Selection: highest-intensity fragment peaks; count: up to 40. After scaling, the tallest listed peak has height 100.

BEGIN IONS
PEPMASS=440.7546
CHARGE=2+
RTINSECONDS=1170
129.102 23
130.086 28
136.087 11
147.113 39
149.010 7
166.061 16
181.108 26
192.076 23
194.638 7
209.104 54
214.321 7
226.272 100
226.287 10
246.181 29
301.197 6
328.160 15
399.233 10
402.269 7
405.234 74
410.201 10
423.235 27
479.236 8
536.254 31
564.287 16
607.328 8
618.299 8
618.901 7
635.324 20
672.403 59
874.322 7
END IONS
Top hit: AHGNVGVVK (secure, 99%)
Modified residues: none | Precursor error: +2.3 ppm | Share of listed intensity explained: 62% | Backbone bonds with an ion: 6 of 8 | Protein: Uncharacterized protein (CHLRE_10g459250v5, A8I0Y2) | Taxon: Chlamydomonas reinhardtii | Neutral mass: 879.495 Da | Order not fixed by the main ion series: G3-V5
Annotated peaks:
y1-H2O 129.102
y1-NH3 130.086
y1 147.113
a2 181.108
b2 209.104
y2 246.181
internal GNVG 328.160
y4 402.269
y8^2 405.234
b5 479.236
b6 536.254
a7 607.328
b7-NH3 618.299
b7 635.324
y7 672.403

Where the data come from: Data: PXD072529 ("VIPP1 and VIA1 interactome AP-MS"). Species in the dataset: Synechocystis sp. PCC 6803 and Chlamydomonas reinhardtii. Recorded for this sample: extract: co-immunoprecipitation eluate, in-gel trypsin digest. The proteins underwent trypsin digestion. The peptide ions were fragmented by HCD.